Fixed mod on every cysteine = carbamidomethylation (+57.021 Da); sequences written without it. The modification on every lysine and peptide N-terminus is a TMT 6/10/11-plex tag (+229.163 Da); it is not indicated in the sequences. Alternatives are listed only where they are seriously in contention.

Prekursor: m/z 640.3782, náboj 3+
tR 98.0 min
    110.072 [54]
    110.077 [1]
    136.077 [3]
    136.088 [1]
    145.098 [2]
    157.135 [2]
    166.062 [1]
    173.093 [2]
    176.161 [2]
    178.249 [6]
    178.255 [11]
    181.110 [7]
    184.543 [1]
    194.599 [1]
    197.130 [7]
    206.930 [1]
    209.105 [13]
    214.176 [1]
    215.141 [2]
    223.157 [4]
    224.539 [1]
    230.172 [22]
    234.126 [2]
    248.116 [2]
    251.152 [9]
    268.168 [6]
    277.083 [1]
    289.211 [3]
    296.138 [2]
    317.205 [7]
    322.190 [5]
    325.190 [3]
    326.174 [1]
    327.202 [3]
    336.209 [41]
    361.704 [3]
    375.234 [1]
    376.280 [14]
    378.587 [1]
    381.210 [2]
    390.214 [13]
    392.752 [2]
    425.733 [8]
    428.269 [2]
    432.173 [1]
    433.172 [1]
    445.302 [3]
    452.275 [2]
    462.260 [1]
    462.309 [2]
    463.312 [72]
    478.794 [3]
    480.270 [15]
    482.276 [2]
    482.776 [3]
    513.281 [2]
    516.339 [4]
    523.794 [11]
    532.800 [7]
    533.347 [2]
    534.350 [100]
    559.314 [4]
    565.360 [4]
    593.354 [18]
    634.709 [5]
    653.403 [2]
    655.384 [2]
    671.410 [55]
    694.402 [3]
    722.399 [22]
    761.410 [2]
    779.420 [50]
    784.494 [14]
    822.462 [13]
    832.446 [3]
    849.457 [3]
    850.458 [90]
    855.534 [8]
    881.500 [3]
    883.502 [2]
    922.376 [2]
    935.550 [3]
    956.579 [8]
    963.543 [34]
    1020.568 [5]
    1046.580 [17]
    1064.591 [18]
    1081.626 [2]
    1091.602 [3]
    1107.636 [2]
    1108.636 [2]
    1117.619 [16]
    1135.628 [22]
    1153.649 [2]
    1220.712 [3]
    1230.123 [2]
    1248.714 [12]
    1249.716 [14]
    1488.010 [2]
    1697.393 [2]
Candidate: SYLEGALTALHASK (high)
Modifications: only the fixed ones; Precursor mass error: +10.3 ppm; Share of listed intensity explained: 85%; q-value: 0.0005; Protein: IstB domain protein ATP-binding protein (Dhaf_2785, B8FX90); Position in protein: 100-113; Organism: Desulfitobacterium hafniense; Residues the ladder does not order: none
Marked peaks: 534.350 is y3, 850.458 is b6, 463.312 is y2, 671.410 is y4, 110.072 is immonium H, 779.420 is b5, 336.209 is y4^2, 963.543 is b7, 230.172 is cleaved tag, 722.399 is b4, 1135.628 is b9, 1064.591 is b8, 593.354 is b3, 1046.580 is b8-H2O, 1117.619 is b9-H2O, 480.270 is b2, 784.494 is y5, 376.280 is y1, 1249.716 is b10+i, 822.462 is a6, 209.105 is int HA, 1248.714 is b10, 251.152 is int LH, 956.579 is y7, 855.534 is y6, 197.130 is int LT-H2O, 181.110 is int HA-CO, 317.205 is b1, 322.190 is int ALH, 223.157 is y2-H2O^2, 516.339 is y3-H2O, 565.360 is a3, 327.202 is y4-H2O^2, 445.302 is y2-H2O, 935.550 is a7, 694.402 is a4, 289.211 is a1, 1220.712 is a10, 832.446 is b6-H2O, 136.077 is immonium Y, 478.794 is y7^2, 392.752 is y5^2, 215.141 is int LT, 145.098 is int TA-CO, 452.275 is a2, 173.093 is int TA, 653.403 is y4-H2O, 428.269 is y6^2, 761.410 is b5-H2O, 1108.636 is a9+i, 296.138 is int HAS, 1107.636 is a9, 462.260 is b2-H2O

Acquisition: Taxonomy: Desulfitobacterium hafniense DCB-2. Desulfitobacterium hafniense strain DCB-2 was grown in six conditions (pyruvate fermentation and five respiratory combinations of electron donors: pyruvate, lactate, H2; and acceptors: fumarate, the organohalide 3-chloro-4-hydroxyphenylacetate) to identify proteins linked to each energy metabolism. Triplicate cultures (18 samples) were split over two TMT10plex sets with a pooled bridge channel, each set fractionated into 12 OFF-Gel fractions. Conditions of this sample: strain: DCB-2; material: cells; extract: OFF-Gel peptide fraction; fraction: 09. The proteins underwent trypsin digestion. Fragmentation: HCD; instrument: Orbitrap Fusion Lumos.